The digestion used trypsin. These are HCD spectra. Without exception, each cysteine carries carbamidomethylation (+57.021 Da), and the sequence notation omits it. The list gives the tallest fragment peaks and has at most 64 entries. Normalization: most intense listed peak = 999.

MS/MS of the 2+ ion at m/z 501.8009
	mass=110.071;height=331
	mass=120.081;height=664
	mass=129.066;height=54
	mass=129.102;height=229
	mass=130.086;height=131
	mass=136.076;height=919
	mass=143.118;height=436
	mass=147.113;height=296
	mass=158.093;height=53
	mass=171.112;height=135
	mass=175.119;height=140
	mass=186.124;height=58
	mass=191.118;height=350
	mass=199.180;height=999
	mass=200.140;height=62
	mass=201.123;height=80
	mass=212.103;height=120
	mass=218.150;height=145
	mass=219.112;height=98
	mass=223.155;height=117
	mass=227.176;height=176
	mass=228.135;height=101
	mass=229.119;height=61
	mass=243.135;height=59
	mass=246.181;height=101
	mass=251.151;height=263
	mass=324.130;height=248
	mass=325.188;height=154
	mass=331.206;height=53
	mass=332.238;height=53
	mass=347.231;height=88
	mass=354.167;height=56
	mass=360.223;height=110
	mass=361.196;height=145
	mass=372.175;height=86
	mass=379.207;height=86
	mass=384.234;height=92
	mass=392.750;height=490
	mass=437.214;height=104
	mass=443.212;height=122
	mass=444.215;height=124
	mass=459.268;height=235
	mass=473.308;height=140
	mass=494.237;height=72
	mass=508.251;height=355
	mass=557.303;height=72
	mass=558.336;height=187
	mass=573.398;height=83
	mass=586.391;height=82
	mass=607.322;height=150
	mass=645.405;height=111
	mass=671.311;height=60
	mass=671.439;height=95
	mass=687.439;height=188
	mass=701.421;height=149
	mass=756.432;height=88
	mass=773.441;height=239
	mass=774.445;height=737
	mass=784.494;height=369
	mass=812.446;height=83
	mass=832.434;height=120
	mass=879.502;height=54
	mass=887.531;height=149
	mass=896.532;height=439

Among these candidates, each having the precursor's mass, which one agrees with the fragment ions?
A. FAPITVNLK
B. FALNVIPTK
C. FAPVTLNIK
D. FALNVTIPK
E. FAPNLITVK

Answer: E

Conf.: high, 99%
Matched peaks:
immonium F 120.081
y1-H2O 129.102
y1-NH3 130.086
y1 147.113
a2 191.118
b2 219.112
y2 246.181
int. PNL 325.188
y3 347.231
y7-NH3++ 384.234
y7++ 392.750
y5 573.398
y6 687.439
y7 784.494
Likely interfering peptide: AVADHIPQLVQGVR [z=3] - b2 171.112, y1 175.119, y3 331.206, y4 459.268, b5 494.237, y5 558.336, b6 607.322, b8 832.434, y8 896.532